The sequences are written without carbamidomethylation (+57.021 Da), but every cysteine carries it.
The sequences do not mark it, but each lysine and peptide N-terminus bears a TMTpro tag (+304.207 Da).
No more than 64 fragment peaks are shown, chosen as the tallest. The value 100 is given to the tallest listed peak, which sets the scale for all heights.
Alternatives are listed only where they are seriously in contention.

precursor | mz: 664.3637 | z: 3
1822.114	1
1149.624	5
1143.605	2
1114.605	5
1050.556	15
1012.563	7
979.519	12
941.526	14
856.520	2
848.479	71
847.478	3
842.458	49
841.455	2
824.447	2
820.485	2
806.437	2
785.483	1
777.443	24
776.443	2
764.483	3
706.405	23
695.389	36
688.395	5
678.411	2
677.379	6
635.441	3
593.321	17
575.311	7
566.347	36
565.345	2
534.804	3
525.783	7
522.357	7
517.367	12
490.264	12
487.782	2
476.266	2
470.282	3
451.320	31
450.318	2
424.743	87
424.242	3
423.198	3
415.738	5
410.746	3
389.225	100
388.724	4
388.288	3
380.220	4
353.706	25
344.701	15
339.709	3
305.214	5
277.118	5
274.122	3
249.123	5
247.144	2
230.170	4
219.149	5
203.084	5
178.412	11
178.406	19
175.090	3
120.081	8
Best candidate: GSGSLAAMAVFEDK [very strong, 99%]
Modifications: only the fixed ones; Theoretical neutral mass: 1990.0691 Da; Explained intensity: 53%; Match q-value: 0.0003; Protein: Proteasome subunit beta type-7 (PSMB7, Q99436); Location: 171-184; Order not shown by the fragments: G1-S4
Marked peaks: 451.320 y1+; 566.347 y2+; 695.389 y3+; 842.458 y4+; 941.526 y5+; 1012.563 y6+; 1143.605 y7+; 593.321 b4+; 706.405 b5+; 777.443 b6+; 848.479 b7+; 979.519 b8+; 1050.556 b9+; 1149.624 b10+; 677.379 y3-H2O+; 824.447 y4-H2O+; 575.311 b4-H2O+; 688.395 b5-H2O+; 678.411 a5+; 820.485 a7+; 175.090 int. AM-CO; 203.084 int. AM; 219.149 int. VF-CO; 247.144 int. VF; 249.123 int. FE-CO; 274.122 int. AAM; 277.118 int. FE; 120.081 immonium F; 305.214 tag ion

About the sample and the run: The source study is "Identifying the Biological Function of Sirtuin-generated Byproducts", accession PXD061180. Derived from Homo sapiens. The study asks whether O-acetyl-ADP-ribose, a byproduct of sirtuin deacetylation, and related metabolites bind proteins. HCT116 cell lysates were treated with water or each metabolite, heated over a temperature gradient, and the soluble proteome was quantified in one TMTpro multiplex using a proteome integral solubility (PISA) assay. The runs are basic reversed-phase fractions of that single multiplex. Conditions of this sample: strain: HCT116; material: cell lysate; extract: soluble fraction after 48-58 °C heat gradient; multiplexed treatments: water control, O-acetyl-ADP-ribose, ADP-ribose, nicotinamide, NAD, AMP (1 mM each). enzyme=trypsin. The instrument was Orbitrap Fusion Lumos, and the fragmentation method was HCD.